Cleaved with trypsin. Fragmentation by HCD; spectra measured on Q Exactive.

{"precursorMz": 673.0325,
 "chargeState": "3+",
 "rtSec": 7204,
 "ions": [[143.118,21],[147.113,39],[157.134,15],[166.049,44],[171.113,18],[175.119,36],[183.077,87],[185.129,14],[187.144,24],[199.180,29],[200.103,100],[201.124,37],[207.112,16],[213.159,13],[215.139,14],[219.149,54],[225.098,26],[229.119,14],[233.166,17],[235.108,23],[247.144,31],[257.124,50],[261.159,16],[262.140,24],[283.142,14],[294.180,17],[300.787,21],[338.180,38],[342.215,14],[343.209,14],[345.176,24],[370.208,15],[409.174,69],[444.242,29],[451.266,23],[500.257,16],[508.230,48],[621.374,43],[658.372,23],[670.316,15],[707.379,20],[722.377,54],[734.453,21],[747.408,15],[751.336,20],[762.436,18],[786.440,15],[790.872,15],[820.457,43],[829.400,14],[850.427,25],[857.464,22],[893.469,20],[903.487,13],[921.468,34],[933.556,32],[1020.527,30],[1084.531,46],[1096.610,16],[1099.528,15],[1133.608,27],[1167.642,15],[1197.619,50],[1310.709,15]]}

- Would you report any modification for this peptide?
  Yes, this peptide carries oxidation on M16.

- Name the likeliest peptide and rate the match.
    AQGLISHIIYAQTLVM(ox)DK (confident, 99%)

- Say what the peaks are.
  y1 147.113, y2 262.140, y3 409.174, y6 722.377, y7 850.427, y8 921.468, y9 1084.531, y10 1197.619, y11 1310.709, b2 200.103, b3 257.124, b4 370.208, b7 707.379, b8 820.457, b9 933.556, b10 1096.610, b11 1167.642, y3-64 345.176, y4-64 444.242, y6-64 658.372, b2-17 183.077, a4 342.215, internal-GL-28 143.118, internal-GL 171.113, internal-TL-28 187.144, internal-IS 201.124, internal-YA-28 207.112, internal-LV 213.159, internal-TL 215.139, internal-SH 225.098, internal-YA 235.108, internal-ISH 338.180, internal-LISH 451.266

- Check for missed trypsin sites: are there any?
  Missed cleavages: none.

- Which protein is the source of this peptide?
  Glycine N-acyltransferase-like protein (Glyatl1, B1H250), residues 239 to 256.

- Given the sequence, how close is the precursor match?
  Error +2.1 ppm vs. calculated m/z 673.0311.

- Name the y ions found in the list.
  y1, y2, y3, y6, y7, y8, y9, y10 and y11.